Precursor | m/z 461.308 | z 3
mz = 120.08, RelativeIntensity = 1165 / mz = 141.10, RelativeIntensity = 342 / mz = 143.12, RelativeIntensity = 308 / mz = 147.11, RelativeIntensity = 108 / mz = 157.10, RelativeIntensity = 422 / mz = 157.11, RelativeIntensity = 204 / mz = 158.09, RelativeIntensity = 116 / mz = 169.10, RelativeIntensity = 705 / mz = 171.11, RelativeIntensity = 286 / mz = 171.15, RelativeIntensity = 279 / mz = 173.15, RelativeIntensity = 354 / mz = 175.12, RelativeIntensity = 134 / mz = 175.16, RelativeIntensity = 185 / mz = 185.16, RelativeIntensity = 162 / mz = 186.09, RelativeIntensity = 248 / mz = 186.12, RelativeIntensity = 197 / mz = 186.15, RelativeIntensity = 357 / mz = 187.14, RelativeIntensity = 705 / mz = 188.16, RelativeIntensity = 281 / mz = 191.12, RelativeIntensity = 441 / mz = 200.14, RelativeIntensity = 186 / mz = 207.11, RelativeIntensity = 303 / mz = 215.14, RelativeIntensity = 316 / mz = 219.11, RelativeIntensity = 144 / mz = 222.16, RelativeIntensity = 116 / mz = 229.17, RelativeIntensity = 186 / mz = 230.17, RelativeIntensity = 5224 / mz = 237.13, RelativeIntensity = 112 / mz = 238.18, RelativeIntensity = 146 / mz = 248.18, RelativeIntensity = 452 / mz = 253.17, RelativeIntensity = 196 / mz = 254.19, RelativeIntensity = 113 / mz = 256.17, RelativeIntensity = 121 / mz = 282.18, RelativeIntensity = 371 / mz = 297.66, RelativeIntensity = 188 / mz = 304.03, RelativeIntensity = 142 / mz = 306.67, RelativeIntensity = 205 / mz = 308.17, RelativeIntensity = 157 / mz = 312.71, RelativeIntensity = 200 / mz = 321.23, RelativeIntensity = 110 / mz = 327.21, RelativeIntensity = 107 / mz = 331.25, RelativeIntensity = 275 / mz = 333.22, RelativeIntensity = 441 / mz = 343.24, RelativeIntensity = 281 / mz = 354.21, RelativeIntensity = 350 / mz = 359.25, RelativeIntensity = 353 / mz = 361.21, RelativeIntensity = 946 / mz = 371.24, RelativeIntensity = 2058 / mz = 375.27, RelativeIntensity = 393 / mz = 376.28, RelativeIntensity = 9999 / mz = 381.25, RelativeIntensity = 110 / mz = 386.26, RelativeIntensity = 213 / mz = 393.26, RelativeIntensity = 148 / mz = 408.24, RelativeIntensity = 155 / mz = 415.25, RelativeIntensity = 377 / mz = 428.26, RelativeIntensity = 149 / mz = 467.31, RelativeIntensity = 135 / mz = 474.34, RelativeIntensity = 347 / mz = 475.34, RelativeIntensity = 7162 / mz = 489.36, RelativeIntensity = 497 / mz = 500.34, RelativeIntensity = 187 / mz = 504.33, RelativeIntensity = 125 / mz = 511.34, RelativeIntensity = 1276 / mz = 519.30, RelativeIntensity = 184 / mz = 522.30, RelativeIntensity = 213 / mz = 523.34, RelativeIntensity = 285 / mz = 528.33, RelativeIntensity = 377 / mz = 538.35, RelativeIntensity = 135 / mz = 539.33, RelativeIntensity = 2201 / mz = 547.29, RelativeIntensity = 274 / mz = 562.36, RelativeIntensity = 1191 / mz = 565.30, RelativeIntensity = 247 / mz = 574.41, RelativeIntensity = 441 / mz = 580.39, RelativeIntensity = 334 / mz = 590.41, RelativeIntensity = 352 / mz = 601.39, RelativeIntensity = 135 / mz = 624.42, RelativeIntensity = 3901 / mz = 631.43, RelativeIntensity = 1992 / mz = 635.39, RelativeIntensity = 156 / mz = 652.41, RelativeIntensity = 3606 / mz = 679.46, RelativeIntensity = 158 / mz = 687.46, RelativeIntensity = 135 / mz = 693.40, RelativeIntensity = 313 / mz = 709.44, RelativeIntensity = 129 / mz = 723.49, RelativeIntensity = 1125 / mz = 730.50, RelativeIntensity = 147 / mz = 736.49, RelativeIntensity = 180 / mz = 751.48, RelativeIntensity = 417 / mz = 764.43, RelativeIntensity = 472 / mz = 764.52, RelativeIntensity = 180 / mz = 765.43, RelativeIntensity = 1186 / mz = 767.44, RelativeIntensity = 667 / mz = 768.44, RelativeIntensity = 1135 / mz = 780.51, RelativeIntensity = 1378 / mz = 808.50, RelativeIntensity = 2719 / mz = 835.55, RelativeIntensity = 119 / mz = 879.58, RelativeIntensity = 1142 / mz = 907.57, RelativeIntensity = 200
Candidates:
* TLRPALVGVVK[+229.1629], very high
PTMs: a TMT 6/10/11-plex tag on K11 | Formula: C61[13C]4H117N16[15N]O15 | Theoretical neutral mass: 1380.9020 Da | Explained intensity: 71% | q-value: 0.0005 | Species: Mus musculus | Residues whose order the peaks leave open: T1-L2, P4-A5
Peaks accounted for:
- 376.28: y1
- 475.34: y2
- 238.18: y2++
- 574.41: y3
- 631.43: y4
- 730.50: y5
- 215.14: b2
- 371.24: b3
- 186.12: b3++
- 539.33: b5
- 652.41: b6
- 751.48: b7
- 808.50: b8
- 907.57: b9
- 359.25: y1-NH3
- 354.21: b3-NH3
- 522.30: b5-NH3
- 635.39: b6-NH3
- 187.14: a2
- 343.24: a3
- 511.34: a5
- 624.42: a6
- 723.49: a7
- 780.51: a8
- 879.58: a9
- 141.10: int. PA-CO
- 157.10: int. VG
- 169.10: int. PA
- 282.18: int. PAL
- 381.25: int. PALV
- 230.17: tag ion

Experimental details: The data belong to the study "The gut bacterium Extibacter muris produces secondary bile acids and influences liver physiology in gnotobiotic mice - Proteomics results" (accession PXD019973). Taxon: Mus musculus. Sample conditions: material: liver. Peptides were generated by digestion with trypsin. Acquisition was done on Q Exactive HF.